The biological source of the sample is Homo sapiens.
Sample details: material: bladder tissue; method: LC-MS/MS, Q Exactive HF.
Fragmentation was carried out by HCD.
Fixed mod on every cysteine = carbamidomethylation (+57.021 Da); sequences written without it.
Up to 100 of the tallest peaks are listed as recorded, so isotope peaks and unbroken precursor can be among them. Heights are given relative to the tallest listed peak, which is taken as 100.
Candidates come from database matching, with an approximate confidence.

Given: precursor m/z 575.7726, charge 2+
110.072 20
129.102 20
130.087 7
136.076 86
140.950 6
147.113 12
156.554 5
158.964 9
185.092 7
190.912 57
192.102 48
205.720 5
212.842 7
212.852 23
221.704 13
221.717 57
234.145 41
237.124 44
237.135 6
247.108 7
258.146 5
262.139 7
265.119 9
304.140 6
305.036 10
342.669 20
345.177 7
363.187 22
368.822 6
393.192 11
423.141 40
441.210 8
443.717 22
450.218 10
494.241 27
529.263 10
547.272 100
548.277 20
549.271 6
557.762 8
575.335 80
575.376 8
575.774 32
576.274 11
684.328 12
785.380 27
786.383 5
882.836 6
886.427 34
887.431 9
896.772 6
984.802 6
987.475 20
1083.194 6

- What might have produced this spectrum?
  YTTTHPSESK
Match confidence: 0.99

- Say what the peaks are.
  547.272,y5
136.076,immonium Y
237.124,a2
234.145,y2
886.427,y8
575.774,precursor^2
785.380,y7
494.241,y9^2
443.717,y8^2
363.187,y3
110.072,immonium H
548.277,y5+i
129.102,y1-18
987.475,y9
342.669,y6^2
147.113,y1
684.328,y6
393.192,y7^2
576.274,precursor^2+i
529.263,y5-18
450.218,y4
265.119,b2
887.431,y8+i
441.210,internal TTTH
185.092,internal PS
130.087,y1-17
247.108,b2-18
345.177,y3-18
786.383,y7+i

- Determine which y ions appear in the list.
  y1, y2, y3, y4, y5, y6, y7, y8 and y9.

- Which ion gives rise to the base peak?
  The ion observed at m/z 547.272 is y5. It represents the last 5 residues (PSESK), charge 1+.